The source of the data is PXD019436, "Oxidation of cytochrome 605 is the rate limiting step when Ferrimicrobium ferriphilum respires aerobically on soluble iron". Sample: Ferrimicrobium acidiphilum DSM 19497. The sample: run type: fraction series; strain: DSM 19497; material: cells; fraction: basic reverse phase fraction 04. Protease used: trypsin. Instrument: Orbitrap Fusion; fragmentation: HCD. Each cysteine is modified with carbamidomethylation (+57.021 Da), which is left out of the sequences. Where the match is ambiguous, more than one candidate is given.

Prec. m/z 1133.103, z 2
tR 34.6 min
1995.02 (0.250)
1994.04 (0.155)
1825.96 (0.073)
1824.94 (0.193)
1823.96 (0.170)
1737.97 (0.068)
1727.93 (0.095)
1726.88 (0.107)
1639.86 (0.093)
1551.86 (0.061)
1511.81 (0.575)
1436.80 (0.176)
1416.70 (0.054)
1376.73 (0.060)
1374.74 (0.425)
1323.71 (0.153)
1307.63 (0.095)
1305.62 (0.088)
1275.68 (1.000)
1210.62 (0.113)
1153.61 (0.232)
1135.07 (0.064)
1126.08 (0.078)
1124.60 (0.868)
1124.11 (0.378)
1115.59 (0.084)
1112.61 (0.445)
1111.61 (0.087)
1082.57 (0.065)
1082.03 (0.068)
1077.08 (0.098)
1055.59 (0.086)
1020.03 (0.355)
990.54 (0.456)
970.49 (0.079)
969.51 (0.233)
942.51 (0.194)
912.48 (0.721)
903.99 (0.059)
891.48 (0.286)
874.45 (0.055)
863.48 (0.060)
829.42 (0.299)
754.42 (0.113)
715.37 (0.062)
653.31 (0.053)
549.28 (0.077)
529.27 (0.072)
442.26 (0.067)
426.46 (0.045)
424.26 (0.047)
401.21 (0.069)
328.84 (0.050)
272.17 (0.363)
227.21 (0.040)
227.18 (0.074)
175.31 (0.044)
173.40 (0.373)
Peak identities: 272.17 [y(2) +PR]; 401.21 [y(3) +E]; 529.27 [y(4) +Q]; 715.37 [y(6) +SV]; 829.42 [y(7) +N]; 942.51 [y(8) +I]; 1055.59 [y(9) +L]; 1112.61 [y(10) +G]; 1275.68 [y(11) +Y]; 1374.74 [y(12) +V]; 1511.81 [y(13) +H]; 1639.86 [y(14) +Q]; 1726.88 [y(15) +S]; 1823.96 [y(16) +P]; 912.48 [y(16)(2+)]; 969.51 [y(17)(2+) +N]; 1020.03 [y(18)(2+) +T]; 227.18 [b(2) +IL]; 442.26 [b(4) +TN]; 754.42 [b(7) +PSQ]; 891.48 [b(8) +H]; 990.54 [b(9) +V]; 1153.61 [b(10) +Y]; 1210.62 [b(11) +G]; 1323.71 [b(12) +L]; 1436.80 [b(13) +I]; 1994.04 [b(18)]; 424.26 [b(4)-18]; 874.45 [b(8)-17]; 863.48 [a(8)]; 1124.11 [precursor-18(2+)]; 1124.60 [precursor-17(2+)]; 549.28 [internal PSQHV]
Assignment: ILTNPSQHVYGLINSVQEPR (0.99)
Modified residues: none
Chemical formula: C100H161N29O31
Share of listed intensity explained: 79%
From protein: Multiple sugar-binding protein (msmE, A0A0D8FU92)
Residues: 151-170